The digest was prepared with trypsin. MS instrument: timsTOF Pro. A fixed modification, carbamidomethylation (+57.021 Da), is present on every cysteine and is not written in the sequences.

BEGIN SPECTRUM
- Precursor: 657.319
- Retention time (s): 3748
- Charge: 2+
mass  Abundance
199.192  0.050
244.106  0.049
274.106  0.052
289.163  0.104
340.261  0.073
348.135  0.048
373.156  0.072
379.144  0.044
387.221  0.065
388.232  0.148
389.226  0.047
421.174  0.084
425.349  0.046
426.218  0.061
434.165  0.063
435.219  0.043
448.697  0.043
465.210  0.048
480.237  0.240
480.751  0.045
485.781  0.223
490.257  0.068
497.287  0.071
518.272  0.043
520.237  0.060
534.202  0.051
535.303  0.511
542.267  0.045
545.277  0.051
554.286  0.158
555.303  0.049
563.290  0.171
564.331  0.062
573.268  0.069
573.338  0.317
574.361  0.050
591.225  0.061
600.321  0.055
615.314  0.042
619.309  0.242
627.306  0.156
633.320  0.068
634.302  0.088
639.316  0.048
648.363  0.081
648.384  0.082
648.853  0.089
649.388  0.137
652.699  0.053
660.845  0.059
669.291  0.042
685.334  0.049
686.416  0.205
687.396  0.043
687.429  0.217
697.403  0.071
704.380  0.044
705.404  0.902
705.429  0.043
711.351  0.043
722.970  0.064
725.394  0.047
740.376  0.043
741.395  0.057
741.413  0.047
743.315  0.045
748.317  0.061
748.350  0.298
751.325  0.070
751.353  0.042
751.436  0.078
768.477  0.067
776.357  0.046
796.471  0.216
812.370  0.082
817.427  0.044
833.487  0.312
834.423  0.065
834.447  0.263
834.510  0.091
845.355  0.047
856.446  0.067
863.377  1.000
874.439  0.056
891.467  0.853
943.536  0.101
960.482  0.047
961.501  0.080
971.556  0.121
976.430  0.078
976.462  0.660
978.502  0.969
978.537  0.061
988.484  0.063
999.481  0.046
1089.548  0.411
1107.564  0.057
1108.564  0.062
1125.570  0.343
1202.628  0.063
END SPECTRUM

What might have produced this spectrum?
1. GMFSGEGLFVNR (prob. 0.99)

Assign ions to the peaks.
274.11  int(SGE)
289.16  y2
388.23  y3
421.17  int(FSGE)
480.75  y9-H2O++
518.27  y4-NH3
535.30  y4
554.29  y10-H2O++
563.29  y10++
591.23  b6-H2O
648.38  y5
705.40  y6
817.43  y7-NH3
834.45  y7
874.44  y8-NH3
891.47  y8
960.48  y9-H2O
978.50  y9
1107.56  y10-H2O
1108.56  y10-H2O iso1
1125.57  y10
Looks chimeric with: WGVHFLPSLTR [z=2] - b2 244.11, b4 480.24, y5 573.34, b5 627.31, y6 686.42, y7 833.49